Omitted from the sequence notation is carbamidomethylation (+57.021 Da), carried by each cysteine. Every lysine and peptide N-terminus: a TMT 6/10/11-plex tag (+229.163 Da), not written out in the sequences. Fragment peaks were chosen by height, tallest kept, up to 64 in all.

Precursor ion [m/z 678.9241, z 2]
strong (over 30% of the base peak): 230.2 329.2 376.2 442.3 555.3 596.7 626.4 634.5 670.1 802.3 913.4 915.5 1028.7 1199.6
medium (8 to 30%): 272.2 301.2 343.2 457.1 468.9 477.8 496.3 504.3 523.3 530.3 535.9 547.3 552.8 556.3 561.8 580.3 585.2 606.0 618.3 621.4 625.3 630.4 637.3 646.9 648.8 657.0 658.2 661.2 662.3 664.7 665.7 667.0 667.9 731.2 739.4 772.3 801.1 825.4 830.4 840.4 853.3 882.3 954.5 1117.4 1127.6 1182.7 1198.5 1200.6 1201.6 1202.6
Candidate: VLIALNTVER
P(correct): 99%
Also possible: -
Molecular formula: C58[13C]4H110N15[15N]O17 | Monoisotopic mass: 1355.8339 Da | Mass error: -0.2 ppm | Share of listed intensity explained: 43% | Backbone bonds with an ion: 8 of 9 | Peptide ends: one end was not made by the enzyme | Residues the ladder does not order: V8-E9
Fragment ions: a1 (301.2), b1 (329.2), b2 (442.3), y4 (504.3), b3 (555.3), b3 M+1 (556.3), y5 (618.3), b4 (626.4), precursor-H2O²⁺ (670.1), y6 (731.2), b5 (739.4), y7 (802.3), b6 (853.3), y8 (915.5), b7 (954.5), y9 (1028.7), b9 (1182.7)

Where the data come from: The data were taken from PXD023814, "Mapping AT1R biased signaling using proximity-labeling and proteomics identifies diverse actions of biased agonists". The sample was obtained from Homo sapiens. Digestion enzyme: trypsin. Peptides were fragmented with CID. MS2 resolution: low (0.5 m/z tolerance).